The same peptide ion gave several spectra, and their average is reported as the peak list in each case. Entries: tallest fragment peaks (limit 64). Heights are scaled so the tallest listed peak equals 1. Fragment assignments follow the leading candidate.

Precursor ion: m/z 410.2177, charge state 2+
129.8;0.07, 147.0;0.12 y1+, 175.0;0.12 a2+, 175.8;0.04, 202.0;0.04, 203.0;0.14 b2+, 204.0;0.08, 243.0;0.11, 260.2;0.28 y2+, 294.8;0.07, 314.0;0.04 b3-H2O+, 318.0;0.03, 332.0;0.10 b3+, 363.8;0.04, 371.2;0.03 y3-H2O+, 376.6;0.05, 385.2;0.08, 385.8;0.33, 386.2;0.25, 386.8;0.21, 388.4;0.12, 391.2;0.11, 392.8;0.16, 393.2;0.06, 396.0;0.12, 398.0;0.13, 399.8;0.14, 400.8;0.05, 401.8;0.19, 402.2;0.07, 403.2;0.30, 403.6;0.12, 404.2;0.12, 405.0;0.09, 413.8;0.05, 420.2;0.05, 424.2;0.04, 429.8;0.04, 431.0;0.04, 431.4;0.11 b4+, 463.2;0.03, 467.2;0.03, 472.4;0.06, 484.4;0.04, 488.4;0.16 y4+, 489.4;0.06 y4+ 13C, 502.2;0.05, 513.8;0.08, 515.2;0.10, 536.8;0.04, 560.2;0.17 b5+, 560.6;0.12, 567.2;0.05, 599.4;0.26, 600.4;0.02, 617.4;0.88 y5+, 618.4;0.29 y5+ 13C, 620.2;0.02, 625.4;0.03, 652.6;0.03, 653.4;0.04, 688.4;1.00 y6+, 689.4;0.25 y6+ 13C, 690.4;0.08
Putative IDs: {"MAEVELK": "very strong"}
Modified residues: none | Molecular formula: C35H62N8O12S | Theoretical neutral mass: 818.4208 Da | Explained intensity: 45% | Backbone bonds with an ion: 6 of 6

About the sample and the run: The sample comes from Danio rerio. MS/MS fragmentation: CID. MS2 resolution: low (0.5 m/z tolerance).